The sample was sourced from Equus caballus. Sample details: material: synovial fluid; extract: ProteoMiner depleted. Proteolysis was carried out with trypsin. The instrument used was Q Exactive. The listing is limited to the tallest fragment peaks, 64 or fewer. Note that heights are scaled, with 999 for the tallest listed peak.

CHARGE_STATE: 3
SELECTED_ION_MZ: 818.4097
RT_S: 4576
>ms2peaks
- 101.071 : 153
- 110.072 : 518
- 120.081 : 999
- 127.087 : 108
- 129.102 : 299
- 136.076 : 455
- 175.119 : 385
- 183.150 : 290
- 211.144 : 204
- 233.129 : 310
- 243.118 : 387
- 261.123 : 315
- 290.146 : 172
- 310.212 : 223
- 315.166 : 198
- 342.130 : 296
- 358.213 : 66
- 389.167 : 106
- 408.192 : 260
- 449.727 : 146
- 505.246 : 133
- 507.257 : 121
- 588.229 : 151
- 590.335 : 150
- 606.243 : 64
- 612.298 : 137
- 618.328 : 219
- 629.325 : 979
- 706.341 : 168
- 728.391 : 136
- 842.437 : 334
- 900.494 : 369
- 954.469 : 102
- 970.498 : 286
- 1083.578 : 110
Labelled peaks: y1 +R (175.119) | y2 +D (290.146) | y5 +PLE (629.325) | y5 2+ (315.166) | y6 +V (728.391) | y7 +N (842.437) | y8 +Q (970.498) | y9 +I (1083.578) | b2 +PY (261.123) | b3 +F (408.192) | b4 +P (505.246) | b5 +I (618.328) | y5-NH3 (612.298) | a2 (233.129) | a5 (590.335) | int PI-CO (183.150) | int PI (211.144) | int VPL (310.212) | int PED (342.130) | int FPI (358.213) | int PEDYT (606.243) | Q immonium (101.071) | F immonium (120.081) | Y immonium (136.076)
Peptide call: PYFPIPEDYTFIQNVPLEDR
Estimated confidence: high
Other possibilities: n/a
Monoisotopic mass: 2452.1951 Da | Mass error: +5.0 ppm | Backbone bonds with an ion: 11 of 19 | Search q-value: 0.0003 | Neutral mass: 2452.207 Da